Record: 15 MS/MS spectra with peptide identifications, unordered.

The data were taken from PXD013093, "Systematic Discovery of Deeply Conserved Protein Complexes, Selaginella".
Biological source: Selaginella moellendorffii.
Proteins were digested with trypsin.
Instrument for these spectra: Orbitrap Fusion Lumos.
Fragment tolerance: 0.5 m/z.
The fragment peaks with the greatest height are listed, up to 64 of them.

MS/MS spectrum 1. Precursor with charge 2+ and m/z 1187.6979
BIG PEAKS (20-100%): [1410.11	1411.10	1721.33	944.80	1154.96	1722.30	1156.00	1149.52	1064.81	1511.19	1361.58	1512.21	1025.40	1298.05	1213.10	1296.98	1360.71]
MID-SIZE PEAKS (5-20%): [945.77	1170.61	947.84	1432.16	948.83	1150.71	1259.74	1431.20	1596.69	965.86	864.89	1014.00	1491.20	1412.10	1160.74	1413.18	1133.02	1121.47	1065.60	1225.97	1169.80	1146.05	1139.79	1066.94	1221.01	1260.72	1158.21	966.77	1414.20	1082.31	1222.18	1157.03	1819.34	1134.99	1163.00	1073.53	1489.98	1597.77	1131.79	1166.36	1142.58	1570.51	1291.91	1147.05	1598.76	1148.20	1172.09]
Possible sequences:
1. LVILNTPLTPSAPLPGLFNQLR, probability 0.90
Modified residues: none | Observed mass: 2373.381 Da
Ion assignments: y8 944.80 | y10 1154.96 | y11 1225.97 | y13 1410.11 | y16 1721.33 | y19++ 1025.40 | b8 864.89 | b9 965.86 | b12 1221.01 | b14 1431.20 | b9-H2O 947.84 | b11-NH3 1133.02 | y14 or b15-NH3 1511.19 | y8 isotope 945.77 | b9 isotope 966.77 | y10 isotope 1156.00 | b12 isotope 1222.18 | y13 isotope 1411.10 | b14 isotope 1432.16 | y16 isotope 1722.30

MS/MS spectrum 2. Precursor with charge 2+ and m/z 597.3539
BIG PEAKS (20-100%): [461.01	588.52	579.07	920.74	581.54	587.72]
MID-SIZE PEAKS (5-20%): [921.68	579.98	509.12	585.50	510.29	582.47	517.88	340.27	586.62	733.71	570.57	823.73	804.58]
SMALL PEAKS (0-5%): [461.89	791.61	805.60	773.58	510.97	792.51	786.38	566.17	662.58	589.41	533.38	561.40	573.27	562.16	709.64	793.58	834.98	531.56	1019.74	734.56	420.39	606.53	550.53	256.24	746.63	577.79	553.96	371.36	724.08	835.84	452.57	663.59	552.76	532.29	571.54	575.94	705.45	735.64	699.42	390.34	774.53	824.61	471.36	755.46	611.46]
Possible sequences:
1. SSVPGGKPLPVR, probability 0.99
Modified residues: none | Observed mass: 1192.693 Da
Ion assignments: y5 581.54 | y6 709.64 | a7 585.50 | y9++ or b10++ 461.01 | y9 or b10 920.74 | precursor-H2O++ 588.52 | y5 isotope 582.47

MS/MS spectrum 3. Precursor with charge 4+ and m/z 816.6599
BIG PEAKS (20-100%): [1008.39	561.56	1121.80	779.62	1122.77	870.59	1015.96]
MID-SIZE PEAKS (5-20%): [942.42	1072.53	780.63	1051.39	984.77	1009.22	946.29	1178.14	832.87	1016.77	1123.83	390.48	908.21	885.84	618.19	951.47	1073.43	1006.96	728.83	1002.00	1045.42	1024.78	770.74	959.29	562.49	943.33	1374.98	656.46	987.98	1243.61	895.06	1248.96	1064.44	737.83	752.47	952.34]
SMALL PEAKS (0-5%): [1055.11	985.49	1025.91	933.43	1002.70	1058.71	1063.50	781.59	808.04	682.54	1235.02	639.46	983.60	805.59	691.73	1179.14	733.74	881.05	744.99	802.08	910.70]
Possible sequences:
1. IEADNLIGEVSSAHFDAIFLPGGMPGAEHLR, probability 0.90
Modified residues: none | Observed mass: 3262.610 Da
Ion assignments: y7 779.62 | y7++ 390.48 | y11 1121.80 | y11++ 561.56 | y25+++ 870.59 | y26+++ 908.21 | y27+++ 946.29 | b6 656.46 | b18++ 942.42 | b19++ 1015.96 | b20++ 1072.53 | b7-NH3 752.47 | y24+++ or y16-NH3++ 832.87 | y7 isotope 780.63 | y11 isotope 1122.77

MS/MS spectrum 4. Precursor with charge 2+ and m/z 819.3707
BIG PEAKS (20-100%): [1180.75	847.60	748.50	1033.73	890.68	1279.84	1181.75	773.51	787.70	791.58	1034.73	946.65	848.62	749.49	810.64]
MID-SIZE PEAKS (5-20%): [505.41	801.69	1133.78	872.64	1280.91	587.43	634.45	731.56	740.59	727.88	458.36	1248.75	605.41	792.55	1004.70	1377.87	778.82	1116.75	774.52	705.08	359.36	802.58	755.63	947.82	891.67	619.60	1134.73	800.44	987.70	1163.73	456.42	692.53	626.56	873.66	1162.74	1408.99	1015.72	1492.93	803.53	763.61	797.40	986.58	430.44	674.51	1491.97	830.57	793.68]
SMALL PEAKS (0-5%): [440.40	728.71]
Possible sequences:
1. TGAEVM[+15.9949]SVVNEDENK, probability 0.99
Modified residues: oxidation on M6 | Observed mass: 1636.727 Da
Ion assignments: y4 505.41 | y5 634.45 | y6 748.50 | y7 847.60 | y8 946.65 | y9 1033.73 | y10 1180.75 | y11 1279.84 | y12++ 705.08 | y13++ 740.59 | b4 359.36 | b5 458.36 | b6 605.41 | b7 692.53 | b8 791.58 | b9 890.68 | b10 1004.70 | b11 1133.78 | b12 1248.75 | b13 1377.87 | b14 1491.97 | y7-NH3 830.57 | y9-H2O 1015.72 | y10-H2O 1162.74 | y10-NH3 1163.73 | b5-H2O 440.40 | b6-H2O 587.43 | b7-H2O 674.51 | b8-H2O 773.51 | b9-H2O 872.64 | b10-H2O 986.58 | b10-NH3 987.70 | b11-NH3 1116.75 | a5 430.44 | a8 763.61 | y6-NH3 or y13-H2O++ 731.56 | precursor-H2O++ 810.64 | y6 isotope 749.49 | b8-H2O isotope 774.52 | b8 isotope 792.55 | y7 isotope 848.62 | b9-H2O isotope 873.66 | b9 isotope 891.67 | y8 isotope 947.82 | y9 isotope 1034.73 | b11 isotope 1134.73 | y10 isotope 1181.75 | y11 isotope 1280.91 | b14 isotope 1492.93

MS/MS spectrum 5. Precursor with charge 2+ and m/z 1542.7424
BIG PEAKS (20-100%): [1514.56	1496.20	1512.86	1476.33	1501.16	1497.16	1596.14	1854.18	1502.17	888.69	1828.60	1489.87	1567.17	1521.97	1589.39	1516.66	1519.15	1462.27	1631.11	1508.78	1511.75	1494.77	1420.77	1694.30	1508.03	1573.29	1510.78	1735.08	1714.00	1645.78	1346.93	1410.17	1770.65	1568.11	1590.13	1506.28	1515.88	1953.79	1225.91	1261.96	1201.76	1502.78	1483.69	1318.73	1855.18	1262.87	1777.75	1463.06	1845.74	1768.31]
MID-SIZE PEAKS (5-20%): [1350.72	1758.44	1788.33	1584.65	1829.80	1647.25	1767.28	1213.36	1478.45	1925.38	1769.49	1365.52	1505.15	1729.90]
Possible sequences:
1. KLEEWASSQTASSLASFNSGDGDVEEVLK, probability 0.90
Modified residues: none | Observed mass: 3083.470 Da
Ion assignments: y8 888.69 | y12 1261.96 | y15 1567.17 | y17 1767.28 | y18 1854.18 | y19 1925.38 | b12 1318.73 | b14 1519.15 | b15 1590.13 | y12 isotope 1262.87 | y15 isotope 1568.11 | y17 isotope 1768.31 | y18 isotope 1855.18

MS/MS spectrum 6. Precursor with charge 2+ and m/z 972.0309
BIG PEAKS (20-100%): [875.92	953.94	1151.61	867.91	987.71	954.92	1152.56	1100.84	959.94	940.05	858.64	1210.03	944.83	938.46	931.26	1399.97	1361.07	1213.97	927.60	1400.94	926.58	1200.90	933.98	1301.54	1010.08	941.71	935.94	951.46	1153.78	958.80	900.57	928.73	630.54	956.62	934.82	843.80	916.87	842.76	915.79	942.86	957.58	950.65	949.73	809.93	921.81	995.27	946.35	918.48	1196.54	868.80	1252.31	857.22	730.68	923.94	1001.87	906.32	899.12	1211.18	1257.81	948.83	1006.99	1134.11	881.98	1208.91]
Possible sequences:
1. LLDLQM[+15.9949]LIEDLNLEVR, probability 0.99
Modified residues: oxidation on M6 | Observed mass: 1942.047 Da
Ion assignments: y5 630.54 | y7 858.64 | y8 987.71 | y9 1100.84 | y10 1213.97 | y11 1361.07 | y15++ 915.79 | b6 730.68 | b7 843.80 | b8 956.62 | b10 1200.90

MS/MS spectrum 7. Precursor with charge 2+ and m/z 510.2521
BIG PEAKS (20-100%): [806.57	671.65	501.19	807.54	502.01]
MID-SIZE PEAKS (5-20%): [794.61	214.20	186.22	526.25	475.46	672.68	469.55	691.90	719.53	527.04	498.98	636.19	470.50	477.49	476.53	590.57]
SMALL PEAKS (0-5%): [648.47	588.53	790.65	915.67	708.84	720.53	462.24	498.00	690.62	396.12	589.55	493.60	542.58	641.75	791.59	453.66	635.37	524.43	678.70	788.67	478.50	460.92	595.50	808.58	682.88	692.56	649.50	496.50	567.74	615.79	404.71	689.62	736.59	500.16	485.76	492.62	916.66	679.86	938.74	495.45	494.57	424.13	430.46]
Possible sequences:
1. NVSAWWEK, probability 0.90
Modified residues: none | Observed mass: 1018.490 Da
Ion assignments: y3 462.24 | y4 648.47 | y5 719.53 | y6 806.57 | b2 214.20 | a2 186.22 | precursor-H2O++ 501.19 | y4 isotope 649.50 | y5 isotope 720.53 | y6 isotope 807.54

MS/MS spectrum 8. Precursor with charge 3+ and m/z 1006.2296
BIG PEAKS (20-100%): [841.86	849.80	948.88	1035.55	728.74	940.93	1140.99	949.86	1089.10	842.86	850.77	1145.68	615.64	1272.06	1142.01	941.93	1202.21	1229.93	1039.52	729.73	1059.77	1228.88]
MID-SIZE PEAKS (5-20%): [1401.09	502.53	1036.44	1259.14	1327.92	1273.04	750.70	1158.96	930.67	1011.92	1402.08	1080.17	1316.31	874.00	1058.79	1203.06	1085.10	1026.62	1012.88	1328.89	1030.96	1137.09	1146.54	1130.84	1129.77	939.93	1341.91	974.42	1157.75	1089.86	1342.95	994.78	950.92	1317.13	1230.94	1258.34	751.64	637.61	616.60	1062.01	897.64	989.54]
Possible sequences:
1. VPSKPQVLVPIANGSEEMEAVIIIDVLR, probability 0.99
Modified residues: none | Observed mass: 3015.667 Da
Ion assignments: y4 502.53 | y5 615.64 | y6 728.74 | y7 841.86 | y8 940.93 | y9 1011.92 | y10 1140.99 | y11 1272.06 | y19++ 1035.55 | b6 637.61 | b8 849.80 | b9 948.88 | b11 1158.96 | b12 1229.93 | b20++ 1039.52 | y12 or b14 1401.09 | y5 isotope 616.60 | y6 isotope 729.73 | y7 isotope 842.86 | b8 isotope 850.77 | y8 isotope 941.93 | b9 isotope 949.86 | b12 isotope 1230.94 | y11 isotope 1273.04

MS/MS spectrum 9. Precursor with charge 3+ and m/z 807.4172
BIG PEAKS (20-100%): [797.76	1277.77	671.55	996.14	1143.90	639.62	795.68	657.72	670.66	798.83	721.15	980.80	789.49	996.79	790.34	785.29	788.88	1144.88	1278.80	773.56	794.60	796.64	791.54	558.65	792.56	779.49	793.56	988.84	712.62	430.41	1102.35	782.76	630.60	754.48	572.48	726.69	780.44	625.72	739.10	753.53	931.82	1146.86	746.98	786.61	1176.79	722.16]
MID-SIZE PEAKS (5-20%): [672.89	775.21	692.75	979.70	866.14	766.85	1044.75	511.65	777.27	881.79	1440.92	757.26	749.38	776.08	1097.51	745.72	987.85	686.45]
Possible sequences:
1. KVTDKPIVVYPNSGETFDPDAK, probability 0.99
Modified residues: none | Observed mass: 2419.230 Da
Ion assignments: y4 430.41 | y9 979.70 | y12 1277.77 | y12++ 639.62 | y13 1440.92 | y13++ 721.15 | y20++ 1097.51 | y21++ 1146.86 | b5 572.48 | b7 782.76 | b8 881.79 | b9 980.80 | b10 1143.90 | b18++ 996.14 | b19++ 1044.75 | b20++ 1102.35 | y12-H2O++ 630.60 | b10 isotope 1144.88 | y12 isotope 1278.80

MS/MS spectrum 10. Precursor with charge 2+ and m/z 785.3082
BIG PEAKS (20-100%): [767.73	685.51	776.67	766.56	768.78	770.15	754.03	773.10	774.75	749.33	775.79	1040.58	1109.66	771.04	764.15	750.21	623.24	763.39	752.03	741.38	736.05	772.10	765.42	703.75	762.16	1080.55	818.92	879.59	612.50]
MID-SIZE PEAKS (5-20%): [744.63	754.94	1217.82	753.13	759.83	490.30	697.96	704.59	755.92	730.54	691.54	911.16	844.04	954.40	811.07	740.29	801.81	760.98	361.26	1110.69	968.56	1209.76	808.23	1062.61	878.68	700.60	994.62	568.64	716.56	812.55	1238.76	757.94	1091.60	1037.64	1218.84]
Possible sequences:
1. AEMEDDM[+15.9949]ELEEGR, probability 0.99
Modified residues: oxidation on M7 | Observed mass: 1568.602 Da
Ion assignments: y3 361.26 | y4 490.30 | y7 879.59 | y9 1109.66 | y11++ 685.51 | b9 1080.55 | precursor-H2O++ 776.67 | y9 isotope 1110.69

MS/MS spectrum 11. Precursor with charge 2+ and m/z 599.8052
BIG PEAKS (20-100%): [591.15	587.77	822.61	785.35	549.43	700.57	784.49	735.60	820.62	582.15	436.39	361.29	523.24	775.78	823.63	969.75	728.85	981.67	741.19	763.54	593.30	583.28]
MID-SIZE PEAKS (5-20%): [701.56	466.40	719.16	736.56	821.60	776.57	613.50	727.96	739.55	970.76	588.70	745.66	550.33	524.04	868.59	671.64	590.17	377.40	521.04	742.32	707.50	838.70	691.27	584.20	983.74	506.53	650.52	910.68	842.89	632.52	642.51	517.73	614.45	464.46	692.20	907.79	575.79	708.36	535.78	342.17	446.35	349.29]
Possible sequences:
1. TGAFSWIFNR, probability 0.99
Modified residues: none | Observed mass: 1197.596 Da
Ion assignments: y3 436.39 | y4 549.43 | y5 735.60 | y6 822.61 | y7 969.75 | y8++ 521.04 | b4 377.40 | b5 464.46 | b6 650.52 | b7 763.54 | b8 910.68 | b5-H2O 446.35 | b6-H2O 632.52 | a4 349.29 | precursor-H2O++ 591.15 | y4 isotope 550.33 | y5 isotope 736.56 | y6 isotope 823.63 | y7 isotope 970.76

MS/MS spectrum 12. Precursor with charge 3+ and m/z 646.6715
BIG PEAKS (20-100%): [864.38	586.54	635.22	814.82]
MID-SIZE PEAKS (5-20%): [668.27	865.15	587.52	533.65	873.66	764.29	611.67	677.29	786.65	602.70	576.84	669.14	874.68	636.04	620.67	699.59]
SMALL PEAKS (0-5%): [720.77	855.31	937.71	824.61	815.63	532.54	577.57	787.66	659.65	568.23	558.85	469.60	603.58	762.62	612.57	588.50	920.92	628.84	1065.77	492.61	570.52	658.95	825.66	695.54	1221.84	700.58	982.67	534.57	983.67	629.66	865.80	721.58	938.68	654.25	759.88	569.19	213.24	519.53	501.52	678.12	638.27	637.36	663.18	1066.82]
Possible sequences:
1. VMDHLVELQSSIPDLNK, probability 0.90
Modified residues: none | Observed mass: 1936.993 Da
Ion assignments: y5 586.54 | y6 699.59 | y7 786.65 | y8 873.66 | b6 695.54 | b7 824.61 | b8 937.71 | b8++ 469.60 | b9 1065.77 | b9++ 533.65 | b11++ 620.67 | b12++ 677.29 | b11-H2O 1221.84 | b11-H2O++ 611.67 | b12-H2O++ 668.27 | y5 isotope 587.52 | y6 isotope 700.58 | y7 isotope 787.66 | b7 isotope 825.66 | y8 isotope 874.68 | b8 isotope 938.68 | b9 isotope 1066.82

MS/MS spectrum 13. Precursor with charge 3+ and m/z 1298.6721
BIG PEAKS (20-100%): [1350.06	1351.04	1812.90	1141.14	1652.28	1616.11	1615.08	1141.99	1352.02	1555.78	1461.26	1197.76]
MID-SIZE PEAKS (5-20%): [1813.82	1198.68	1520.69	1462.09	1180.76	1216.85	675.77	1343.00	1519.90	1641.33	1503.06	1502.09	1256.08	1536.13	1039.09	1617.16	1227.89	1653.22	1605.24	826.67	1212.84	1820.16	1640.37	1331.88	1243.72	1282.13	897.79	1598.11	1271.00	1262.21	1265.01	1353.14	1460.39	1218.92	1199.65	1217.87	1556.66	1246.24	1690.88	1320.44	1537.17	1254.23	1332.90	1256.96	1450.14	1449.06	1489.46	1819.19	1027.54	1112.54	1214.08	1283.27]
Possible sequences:
1. QTGDLSTSQQAVDGIIGFGQLELSVPNQLAAQQNIPR, probability 0.90
Modified residues: none | Observed mass: 3892.994 Da
Ion assignments: y7 826.67 | y8 897.79 | y12 1350.06 | y13 1449.06 | y14 1536.13 | y20++ 1112.54 | y32++ 1690.88 | b12 1216.85 | b13 1331.88 | b15 1502.09 | b16 1615.08 | b18 1819.19 | b16-NH3 1598.11 | b12 isotope 1217.87 | b13 isotope 1332.90 | y12 isotope 1351.04 | y13 isotope 1450.14 | b15 isotope 1503.06 | y14 isotope 1537.17 | b16 isotope 1616.11

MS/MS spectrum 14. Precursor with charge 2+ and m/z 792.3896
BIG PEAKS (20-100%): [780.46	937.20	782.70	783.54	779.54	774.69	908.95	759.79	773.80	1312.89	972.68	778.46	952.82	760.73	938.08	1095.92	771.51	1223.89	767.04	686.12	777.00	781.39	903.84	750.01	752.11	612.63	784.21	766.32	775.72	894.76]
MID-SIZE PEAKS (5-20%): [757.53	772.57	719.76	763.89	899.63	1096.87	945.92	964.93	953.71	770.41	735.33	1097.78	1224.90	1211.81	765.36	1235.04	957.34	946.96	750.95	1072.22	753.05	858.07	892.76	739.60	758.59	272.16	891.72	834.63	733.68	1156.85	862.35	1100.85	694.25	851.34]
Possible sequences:
1. VNM[+15.9949]PPGPPFFPDPR, probability 0.90
Modified residues: oxidation on M3 | Observed mass: 1582.765 Da
Ion assignments: y2 272.16 | y6 778.46 | y8 972.68 | y11 1223.89 | y12++ 686.12 | b10 1100.85 | b12 1312.89 | b6 or y11++ 612.63 | y11 isotope 1224.90

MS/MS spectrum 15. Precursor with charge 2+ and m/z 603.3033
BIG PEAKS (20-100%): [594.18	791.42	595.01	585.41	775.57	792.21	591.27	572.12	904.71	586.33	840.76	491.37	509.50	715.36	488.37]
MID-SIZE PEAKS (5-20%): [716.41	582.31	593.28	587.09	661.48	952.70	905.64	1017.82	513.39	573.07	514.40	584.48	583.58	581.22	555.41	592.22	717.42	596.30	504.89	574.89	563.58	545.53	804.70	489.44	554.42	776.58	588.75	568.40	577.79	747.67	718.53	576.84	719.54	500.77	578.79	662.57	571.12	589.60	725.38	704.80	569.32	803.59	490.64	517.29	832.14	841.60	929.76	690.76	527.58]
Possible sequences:
1. TSLENGLSEAGK, probability 0.90
Modified residues: none | Observed mass: 1204.592 Da
Ion assignments: y5 491.37 | y7 661.48 | y8 775.57 | y9 904.71 | y10 1017.82 | b5 545.53 | b7 715.36 | b5-H2O 527.58 | b6-H2O 584.48 | b6-NH3 585.41 | precursor-H2O++ 594.18 | b6-NH3 isotope 586.33 | y7 isotope 662.57 | y8 isotope 776.58 | y9 isotope 905.64